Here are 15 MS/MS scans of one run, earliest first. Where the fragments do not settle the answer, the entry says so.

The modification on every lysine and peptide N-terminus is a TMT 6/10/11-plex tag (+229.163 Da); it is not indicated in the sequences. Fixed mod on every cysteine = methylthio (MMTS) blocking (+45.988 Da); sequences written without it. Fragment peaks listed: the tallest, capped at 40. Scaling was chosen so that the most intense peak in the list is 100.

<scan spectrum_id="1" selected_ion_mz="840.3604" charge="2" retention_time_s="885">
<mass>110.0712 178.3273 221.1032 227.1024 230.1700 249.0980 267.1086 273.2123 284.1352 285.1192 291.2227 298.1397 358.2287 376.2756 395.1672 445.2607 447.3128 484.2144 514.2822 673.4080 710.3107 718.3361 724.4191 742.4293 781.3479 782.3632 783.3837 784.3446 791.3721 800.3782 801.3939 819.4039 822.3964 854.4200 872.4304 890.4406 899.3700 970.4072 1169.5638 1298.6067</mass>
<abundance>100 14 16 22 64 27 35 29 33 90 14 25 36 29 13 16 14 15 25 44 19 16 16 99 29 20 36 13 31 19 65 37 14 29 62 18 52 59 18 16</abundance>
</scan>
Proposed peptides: {"QSS[Phospho]TADAPEAQHE": 0.90, "QSST[Phospho]ADAPEAQHE": 0.10}
Mods: phosphorylation on S3; Measured neutral mass: 1678.706 Da
Assignments (top candidate): 110.07: immonium H, 227.10: int. PE, 230.17: tag ion, 267.11: y2-H2O+, 285.12: y2+, 298.14: int. APE, 358.23: b1+, 395.17: y3-H2O+, 445.26: b2+, 484.21: y4+, 514.28: b3-H3PO4+, 710.31: y6+, 781.35: y7+, 784.34: b5+, 791.37: parent-H3PO4++, 801.39: b6-H3PO4+, 872.43: b7-H3PO4+, 899.37: b6+, 970.41: b7+, 1169.56: b10-H3PO4+

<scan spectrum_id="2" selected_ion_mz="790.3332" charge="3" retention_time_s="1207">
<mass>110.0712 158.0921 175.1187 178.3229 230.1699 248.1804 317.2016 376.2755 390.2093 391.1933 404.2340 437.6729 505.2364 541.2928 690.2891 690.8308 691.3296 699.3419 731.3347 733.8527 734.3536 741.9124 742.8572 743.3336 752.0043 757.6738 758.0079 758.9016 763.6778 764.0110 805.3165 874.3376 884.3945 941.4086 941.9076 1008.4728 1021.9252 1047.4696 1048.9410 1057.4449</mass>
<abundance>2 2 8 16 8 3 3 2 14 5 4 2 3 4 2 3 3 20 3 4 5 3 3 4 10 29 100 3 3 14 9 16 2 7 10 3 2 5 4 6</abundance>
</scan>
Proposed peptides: {"SSHCDSPPRS[Phospho]QTPQ[Deamidated]DTNR": 0.85, "something else": 0.15}
Mods: phosphorylation on S10 and deamidation on Q14; Measured neutral mass: 2367.978 Da
Assignments: 110.07: immonium H, 158.09: y1-NH3+, 175.12: y1+, 230.17: tag ion, 317.20: b1+, 390.21: y3+, 404.23: b2+, 437.67: b6-H2O++, 505.24: y4+, 541.29: b3+, 690.29: b4+, 731.33: y6+, 733.85: y13-H3PO4++, 734.35: y13-H3PO4++ M+1, 757.67: parent-H3PO4+++, 805.32: b5+, 874.34: b6-H2O+, 941.41: b15-H3PO4++, 941.91: b15-H3PO4++ M+1

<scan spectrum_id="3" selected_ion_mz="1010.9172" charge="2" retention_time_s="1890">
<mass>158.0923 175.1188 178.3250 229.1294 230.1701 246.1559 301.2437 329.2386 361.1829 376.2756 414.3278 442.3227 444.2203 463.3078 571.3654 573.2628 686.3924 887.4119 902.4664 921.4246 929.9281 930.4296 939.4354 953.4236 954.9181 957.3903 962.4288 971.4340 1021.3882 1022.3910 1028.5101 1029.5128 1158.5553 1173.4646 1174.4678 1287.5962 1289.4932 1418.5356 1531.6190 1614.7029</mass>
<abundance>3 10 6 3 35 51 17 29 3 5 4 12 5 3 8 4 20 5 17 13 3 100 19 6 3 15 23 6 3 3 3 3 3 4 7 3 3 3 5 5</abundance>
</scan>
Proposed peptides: {"VIEN[Deamidated]T[Phospho]DGSEEEM[Oxidation]DAR": 0.75, "something else": 0.25}
Measured neutral mass: 2019.820 Da
Assignments: 158.09: y1-NH3+, 175.12: y1+, 229.13: y2-NH3+, 230.17: tag ion, 246.16: y2+, 301.24: a1+, 329.24: b1+, 361.18: y3+, 414.33: a2+, 442.32: b2+, 444.22: y4-CH4SO+, 571.37: b3+, 573.26: y5-CH4SO+, 686.39: b4+, 1021.39: y9-H2O+, 1022.39: y9-H2O+ M+1, 1028.51: b8-H3PO4+, 1029.51: b8-H3PO4+ M+1

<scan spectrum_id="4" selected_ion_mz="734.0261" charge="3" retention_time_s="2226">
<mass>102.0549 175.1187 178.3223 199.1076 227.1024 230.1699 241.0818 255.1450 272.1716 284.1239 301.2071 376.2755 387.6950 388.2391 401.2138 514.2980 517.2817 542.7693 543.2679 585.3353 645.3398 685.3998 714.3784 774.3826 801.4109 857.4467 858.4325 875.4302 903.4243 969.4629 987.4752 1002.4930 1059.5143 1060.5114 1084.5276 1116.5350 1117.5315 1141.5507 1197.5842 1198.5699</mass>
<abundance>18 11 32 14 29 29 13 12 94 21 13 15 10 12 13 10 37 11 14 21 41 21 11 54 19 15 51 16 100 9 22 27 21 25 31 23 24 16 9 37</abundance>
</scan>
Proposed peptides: {"ASEQEEVGGPEGSEALQ[Deamidated]PR": 0.99}
Mods: deamidation on Q17; Measured neutral mass: 2199.056 Da
Assignments: 102.05: immonium E, 175.12: y1+, 199.11: int. PE-CO, 227.10: int. PE, 230.17: tag ion, 255.15: y2-NH3+, 272.17: y2+, 284.12: int. GPE, 301.21: b1+, 388.24: b2+, 401.21: y3+, 514.30: y4+, 517.28: b3+, 542.77: y10++, 543.27: y10++ M+1, 585.34: y5+, 645.34: b4+, 714.38: y6+, 774.38: b5+, 801.41: y7+, 858.43: y8+, 875.43: a6+, 903.42: b6+, 969.46: y9-H2O+, 987.48: y9+, 1002.49: b7+, 1059.51: b8+, 1060.51: b8+ M+1, 1084.53: y10+, 1116.54: b9+, 1117.53: b9+ M+1, 1141.55: y11+, 1198.57: y12+

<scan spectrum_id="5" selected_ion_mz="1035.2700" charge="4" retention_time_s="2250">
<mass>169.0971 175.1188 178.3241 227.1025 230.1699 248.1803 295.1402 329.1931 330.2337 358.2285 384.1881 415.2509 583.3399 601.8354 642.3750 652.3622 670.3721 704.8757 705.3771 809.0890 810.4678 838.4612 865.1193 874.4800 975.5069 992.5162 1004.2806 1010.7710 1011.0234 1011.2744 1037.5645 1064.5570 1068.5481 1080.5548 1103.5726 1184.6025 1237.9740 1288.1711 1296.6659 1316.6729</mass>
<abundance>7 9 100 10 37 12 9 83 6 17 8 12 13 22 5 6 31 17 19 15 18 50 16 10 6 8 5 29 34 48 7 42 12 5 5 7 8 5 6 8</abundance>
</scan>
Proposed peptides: {"QGPASPAPEPSQAPAPPSPTRPAPDHS[Phospho]PPLTRPPDGPR at M+1": 0.80, "something else": 0.20}
Measured neutral mass: 4137.051 Da (M+1 peak)
Assignments: 169.10: int. PA, 175.12: y1+, 227.10: int. PE, 230.17: tag ion, 329.19: y3+, 330.23: a1+, 358.23: b1+, 384.19: int. PSQA, 415.25: b2+, 583.34: b4+, 601.84: y11++, 642.38: a5+, 652.36: b5-H2O+, 670.37: b5+, 704.88: y13-H3PO4++, 705.38: y13-H3PO4++ M+1, 810.47: a7+, 838.46: b7+, 1064.56: b9+, 1296.67: y25-H3PO4++

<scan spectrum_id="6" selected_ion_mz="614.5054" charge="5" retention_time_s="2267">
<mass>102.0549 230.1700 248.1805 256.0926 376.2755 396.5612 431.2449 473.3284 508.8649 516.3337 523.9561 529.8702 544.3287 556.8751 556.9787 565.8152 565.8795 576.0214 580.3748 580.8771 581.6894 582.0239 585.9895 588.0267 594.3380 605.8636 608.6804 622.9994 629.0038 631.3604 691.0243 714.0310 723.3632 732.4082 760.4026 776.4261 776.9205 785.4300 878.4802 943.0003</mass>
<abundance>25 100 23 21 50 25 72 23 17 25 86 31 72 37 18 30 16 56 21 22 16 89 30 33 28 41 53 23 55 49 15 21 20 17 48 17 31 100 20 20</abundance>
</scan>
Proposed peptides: {"GGSISEAS[Phospho]GEESVPLGDRGSQ[Deamidated]EKPR": 0.75, "something else": 0.25}
Measured neutral mass: 3067.491 Da
Assignments: 102.05: immonium E, 230.17: tag ion, 396.56: y8+++, 431.24: b3+, 516.33: a4+, 523.96: y12+++, 544.33: b4+, 556.98: y13+++, 585.99: y14+++, 594.34: y8++, 629.00: y15+++, 631.36: b5+, 691.02: y17+++, 732.41: a6+, 760.40: b6+, 776.43: y12-H2O++, 776.92: y12-NH3++, 785.43: y12++, 878.48: y14++, 943.00: y15++

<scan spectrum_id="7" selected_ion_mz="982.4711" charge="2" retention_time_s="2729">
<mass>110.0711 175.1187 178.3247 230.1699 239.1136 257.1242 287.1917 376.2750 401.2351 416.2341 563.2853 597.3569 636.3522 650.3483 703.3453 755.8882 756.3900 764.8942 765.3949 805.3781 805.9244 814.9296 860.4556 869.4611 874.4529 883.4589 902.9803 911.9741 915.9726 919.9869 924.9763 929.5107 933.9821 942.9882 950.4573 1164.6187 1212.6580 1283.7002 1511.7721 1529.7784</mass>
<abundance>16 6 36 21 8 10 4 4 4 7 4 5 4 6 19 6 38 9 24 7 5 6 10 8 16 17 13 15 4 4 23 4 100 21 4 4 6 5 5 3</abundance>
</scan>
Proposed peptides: {"GEATDLLRGSS[Phospho]PDVHT": 0.60, "GEATDLLRGS[Phospho]SPDVHT": 0.25, "something else": 0.15}
Measured neutral mass: 1962.928 Da
Assignments (top candidate): 110.07: immonium H, 230.17: tag ion, 239.11: y2-H2O+, 257.12: y2+, 287.19: b1+, 416.23: b2+, 703.35: b5+, 755.89: b13-H3PO4++, 929.51: b7+

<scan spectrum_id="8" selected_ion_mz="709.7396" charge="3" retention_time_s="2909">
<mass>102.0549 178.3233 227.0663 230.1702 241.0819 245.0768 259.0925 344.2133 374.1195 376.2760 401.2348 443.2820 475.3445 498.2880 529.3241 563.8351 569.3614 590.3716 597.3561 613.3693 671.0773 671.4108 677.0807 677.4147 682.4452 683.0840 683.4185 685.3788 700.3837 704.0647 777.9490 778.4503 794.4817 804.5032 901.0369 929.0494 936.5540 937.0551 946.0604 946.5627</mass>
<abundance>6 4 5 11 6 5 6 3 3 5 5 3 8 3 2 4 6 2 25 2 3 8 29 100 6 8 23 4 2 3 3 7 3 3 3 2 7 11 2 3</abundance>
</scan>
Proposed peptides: {"NVAGEKSVT[Phospho]IN[Deamidated]VK": 0.55, "NVAGEKS[Phospho]VTINVK at M+1": 0.25, "something else": 0.20}
Measured neutral mass: 2126.197 Da
Assignments (top candidate): 102.05: immonium E, 230.17: tag ion, 344.21: b1+, 376.28: y1+, 443.28: b2+, 475.34: y2+, 529.32: b6++, 563.84: b7-H2O++, 590.37: y3+, 613.37: b8-H2O++, 677.08: parent-H3PO4+++, 700.38: b5+, 704.06: parent-NH3+++, 777.95: b11-H3PO4++

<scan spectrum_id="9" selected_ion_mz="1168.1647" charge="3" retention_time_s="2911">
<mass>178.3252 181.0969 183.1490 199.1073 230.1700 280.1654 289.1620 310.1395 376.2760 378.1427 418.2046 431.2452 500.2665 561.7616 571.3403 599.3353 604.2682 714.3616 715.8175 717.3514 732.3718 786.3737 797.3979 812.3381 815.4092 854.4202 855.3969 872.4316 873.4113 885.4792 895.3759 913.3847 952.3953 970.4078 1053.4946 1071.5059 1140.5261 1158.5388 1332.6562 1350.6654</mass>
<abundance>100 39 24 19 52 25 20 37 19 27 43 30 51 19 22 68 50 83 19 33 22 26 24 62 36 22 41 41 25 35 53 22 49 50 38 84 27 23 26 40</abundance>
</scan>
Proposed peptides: {"SNS[Phospho]VDTGPS[Phospho]S[Phospho]SLSTPTEPLSPTSSLGEERN": 0.50, "SNSVDT[Phospho]GPS[Phospho]SSLSTPTEPLSPTSS[Phospho]LGEERN": 0.20, "SNSVDT[Phospho]GPSS[Phospho]SLSTPTEPLSPTSS[Phospho]LGEERN": 0.20, "something else": 0.10}
Measured neutral mass: 3501.472 Da
Assignments (top candidate): 181.10: int. TP-H2O, 199.11: int. TP, 230.17: tag ion, 289.16: y2+, 418.20: y3+, 431.25: b2+, 500.27: b3-H3PO4+, 599.34: b4-H3PO4+, 604.27: y5+, 714.36: b5-H3PO4+, 717.35: y6+, 786.37: y7-H2O+, 812.34: b5+, 815.41: b6-H3PO4+, 872.43: b7-H3PO4+, 873.41: y8-H2O+, 895.38: b6-H2O+, 913.38: b6+, 952.40: b7-H2O+, 970.41: b7+, 1071.51: y10-H2O+, 1158.54: y11-H2O+

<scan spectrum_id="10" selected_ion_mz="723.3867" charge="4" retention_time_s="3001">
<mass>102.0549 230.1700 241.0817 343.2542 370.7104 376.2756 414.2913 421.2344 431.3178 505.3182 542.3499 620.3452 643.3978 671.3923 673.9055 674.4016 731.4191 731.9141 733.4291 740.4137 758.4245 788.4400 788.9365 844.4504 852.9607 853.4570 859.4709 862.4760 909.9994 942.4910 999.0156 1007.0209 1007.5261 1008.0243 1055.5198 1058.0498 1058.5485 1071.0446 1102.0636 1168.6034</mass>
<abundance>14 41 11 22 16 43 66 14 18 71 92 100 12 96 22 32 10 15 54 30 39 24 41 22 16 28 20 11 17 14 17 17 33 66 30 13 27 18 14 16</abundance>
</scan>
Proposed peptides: no reliable match
Measured neutral mass: 2889.518 Da

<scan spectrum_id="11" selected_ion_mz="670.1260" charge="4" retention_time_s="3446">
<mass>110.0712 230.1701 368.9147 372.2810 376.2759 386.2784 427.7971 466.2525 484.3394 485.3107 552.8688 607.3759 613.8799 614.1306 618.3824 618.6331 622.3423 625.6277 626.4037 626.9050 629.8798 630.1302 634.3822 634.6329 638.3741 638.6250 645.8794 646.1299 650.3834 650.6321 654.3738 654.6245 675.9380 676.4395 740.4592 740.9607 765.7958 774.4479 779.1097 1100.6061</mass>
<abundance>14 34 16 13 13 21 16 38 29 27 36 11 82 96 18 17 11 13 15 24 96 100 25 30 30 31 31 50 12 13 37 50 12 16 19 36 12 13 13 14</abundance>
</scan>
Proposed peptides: {"IKAPVHFVEPLS[Phospho]PTGVPGHR at M+1": 0.60, "IKAPVHFVEPLSPT[Phospho]GVPGHR at M+1": 0.25}
Measured neutral mass: 2676.475 Da (M+1 peak)
Assignments (top candidate): 110.07: immonium H, 230.17: tag ion, 368.91: b6+++, 386.28: b3++, 466.25: y4+, 484.34: b5++, 552.87: b6++, 622.34: y6+, 626.40: b7++, 626.91: b7++ M+1, 675.94: b8++, 676.44: b8++ M+1, 740.46: b9++, 740.96: b9++ M+1

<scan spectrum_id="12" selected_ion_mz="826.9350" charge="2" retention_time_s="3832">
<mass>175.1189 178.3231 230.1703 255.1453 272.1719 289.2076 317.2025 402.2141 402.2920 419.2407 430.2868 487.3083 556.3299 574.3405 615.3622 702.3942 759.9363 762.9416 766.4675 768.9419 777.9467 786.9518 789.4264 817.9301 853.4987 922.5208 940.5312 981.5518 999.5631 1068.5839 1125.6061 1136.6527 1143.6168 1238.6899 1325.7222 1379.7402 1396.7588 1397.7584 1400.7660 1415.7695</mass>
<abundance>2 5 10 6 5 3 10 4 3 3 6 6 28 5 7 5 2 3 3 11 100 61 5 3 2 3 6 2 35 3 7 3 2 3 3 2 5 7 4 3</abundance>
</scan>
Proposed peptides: {"SLGS[Phospho]PLSSPVFPR": 0.99}
Mods: phosphorylation on S4; Measured neutral mass: 1651.855 Da
Assignments: 175.12: y1+, 230.17: tag ion, 255.15: y2-NH3+, 272.17: y2+, 289.21: a1+, 317.20: b1+, 402.21: y3-NH3+, 402.29: a2+, 419.24: y3+, 430.29: b2+, 487.31: b3+, 556.33: b4-H3PO4+, 615.36: y5+, 702.39: y6+, 766.47: b6-H3PO4+, 777.95: parent-H3PO4++, 789.43: y7+, 817.93: parent-H2O++, 853.50: b7-H3PO4+, 940.53: b8-H3PO4+, 981.55: y9-H2O+, 999.56: y9+, 1068.58: y10-H3PO4+, 1125.61: y11-H3PO4+, 1136.65: b10-H3PO4+, 1238.69: y12-H3PO4+

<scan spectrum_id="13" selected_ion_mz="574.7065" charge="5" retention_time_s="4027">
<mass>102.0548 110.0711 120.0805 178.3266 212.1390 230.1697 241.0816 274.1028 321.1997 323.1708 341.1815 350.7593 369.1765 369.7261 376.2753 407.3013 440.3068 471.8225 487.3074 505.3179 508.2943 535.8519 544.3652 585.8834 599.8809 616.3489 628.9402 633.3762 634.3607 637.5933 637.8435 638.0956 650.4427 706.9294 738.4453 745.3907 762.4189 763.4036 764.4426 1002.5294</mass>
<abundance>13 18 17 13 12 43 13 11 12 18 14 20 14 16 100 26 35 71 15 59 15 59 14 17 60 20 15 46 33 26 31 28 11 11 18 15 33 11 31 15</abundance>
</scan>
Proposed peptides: {"IKLEQQVDDLEGS[Phospho]LEQ[Deamidated]EK": 0.90}
Mods: phosphorylation on S13 and deamidation on Q16; Measured neutral mass: 2868.496 Da
Assignments: 102.05: immonium E, 230.17: tag ion, 350.76: b2++, 376.28: y1+, 407.30: b3++, 471.82: b4++, 487.31: y2-H2O+, 505.32: y2+, 535.85: b5++, 599.88: b6++, 616.35: y3-H2O+, 634.36: y3+, 706.93: b8++, 745.39: y4-H2O+, 763.40: y4+, 764.44: b9++, 1002.53: y7-H3PO4+

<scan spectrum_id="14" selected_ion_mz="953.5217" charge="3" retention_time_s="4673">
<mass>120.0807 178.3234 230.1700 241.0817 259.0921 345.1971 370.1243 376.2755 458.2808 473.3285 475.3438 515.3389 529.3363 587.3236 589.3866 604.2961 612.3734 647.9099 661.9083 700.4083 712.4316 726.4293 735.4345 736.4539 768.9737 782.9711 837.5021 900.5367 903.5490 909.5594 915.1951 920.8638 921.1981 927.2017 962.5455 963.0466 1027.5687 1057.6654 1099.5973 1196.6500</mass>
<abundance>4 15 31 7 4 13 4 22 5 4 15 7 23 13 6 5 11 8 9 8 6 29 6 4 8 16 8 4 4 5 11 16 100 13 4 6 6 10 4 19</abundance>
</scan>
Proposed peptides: {"DIEIKPS[Phospho]VELPFNTFNVK at M+1": 0.98}
Mods: phosphorylation on S7; Measured neutral mass: 2857.543 Da (M+1 peak)
Assignments: 120.08: immonium F, 230.17: tag ion, 345.20: b1+, 376.28: y1+, 458.28: b2+, 475.34: y2+, 529.34: b5++, 587.32: b3+, 589.39: y3+, 612.37: b7-H3PO4++, 661.91: b8-H3PO4++, 700.41: b4+, 726.43: b9-H3PO4++, 736.45: y4+, 782.97: b10-H3PO4++, 837.50: y5+, 1057.67: b5+

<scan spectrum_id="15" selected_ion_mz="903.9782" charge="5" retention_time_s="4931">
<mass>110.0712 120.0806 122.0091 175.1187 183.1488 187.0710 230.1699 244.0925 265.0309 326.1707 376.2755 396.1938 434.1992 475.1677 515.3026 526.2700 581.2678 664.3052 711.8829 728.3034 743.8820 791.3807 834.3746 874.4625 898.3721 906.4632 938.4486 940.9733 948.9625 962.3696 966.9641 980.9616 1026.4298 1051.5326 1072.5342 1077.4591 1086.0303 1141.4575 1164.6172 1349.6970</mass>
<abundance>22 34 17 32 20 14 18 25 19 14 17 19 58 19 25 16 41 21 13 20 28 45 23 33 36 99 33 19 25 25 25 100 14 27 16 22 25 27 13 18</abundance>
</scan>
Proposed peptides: {"EGVM[Oxidation]EFLLANHPLDCPICDQGGECDLQDQSM[Dioxidation]MFGSDR": 0.20, "EGVM[Oxidation]EFLLANHPLDCPICDQGGECDLQDQSMM[Dioxidation]FGSDR": 0.20, "something else": 0.60}
Measured neutral mass: 4514.855 Da
Assignments (top candidate): 110.07: immonium H, 120.08: immonium F, 175.12: y1+, 187.07: int. GE, 230.17: tag ion, 244.09: int. DQ, 265.03: int. DC, 326.17: int. PLD, 434.20: y4+, 475.17: int. PLDC, 515.30: b3+, 581.27: y5+, 743.88: b11++, 791.38: b5+, 906.46: b14++, 938.45: b6+, 962.37: y8+, 980.96: b15++, 1051.53: b7+, 1086.03: b17++, 1164.62: b8+, 1349.70: b10+

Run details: Organism(s): Mus musculus. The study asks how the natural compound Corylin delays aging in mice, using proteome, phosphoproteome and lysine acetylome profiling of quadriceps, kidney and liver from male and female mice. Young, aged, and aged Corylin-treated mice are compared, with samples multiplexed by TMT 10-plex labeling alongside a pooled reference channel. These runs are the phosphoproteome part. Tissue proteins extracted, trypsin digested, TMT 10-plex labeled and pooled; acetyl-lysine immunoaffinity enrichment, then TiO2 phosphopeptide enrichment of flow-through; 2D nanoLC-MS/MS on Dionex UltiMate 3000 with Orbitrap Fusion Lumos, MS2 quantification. Conditions of this sample: strain: C57BL/6J; material: quadriceps muscle; extract: TiO2 phosphopeptide enrichment (acetyl-lysine flow-through); sex: male; mixed groups: young, aged, aged + Corylin, pooled reference. The proteins underwent trypsin digestion. The mass spectrometer used for acquisition was Orbitrap Fusion Lumos.